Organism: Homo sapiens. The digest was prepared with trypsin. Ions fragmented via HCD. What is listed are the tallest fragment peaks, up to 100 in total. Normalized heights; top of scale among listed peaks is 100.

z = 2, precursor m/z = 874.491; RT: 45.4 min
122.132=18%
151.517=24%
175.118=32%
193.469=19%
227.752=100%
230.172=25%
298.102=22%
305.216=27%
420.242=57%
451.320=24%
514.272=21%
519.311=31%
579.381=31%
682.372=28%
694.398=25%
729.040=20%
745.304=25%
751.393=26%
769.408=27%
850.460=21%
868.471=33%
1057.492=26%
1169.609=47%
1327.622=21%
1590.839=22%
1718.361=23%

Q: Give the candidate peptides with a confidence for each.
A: (+304.21)-DVYSVSVDQK(+304.21) 99%

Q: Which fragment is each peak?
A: 451.320 (y1 +K(+304.21)); 579.381 (y2 +Q); 694.398 (y3 +D); 420.242 (b1 +(+304.21)-D); 519.311 (b2 +V); 682.372 (b3 +Y); 769.408 (b4 +S); 868.471 (b5 +V); 1169.609 (b8 +SVD); 751.393 (b4-H2O); 850.460 (b5-H2O); 305.216 (cleaved tag)

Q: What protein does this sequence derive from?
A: Protein DPCD (DPCD, Q9BVM2), residues 114 to 123.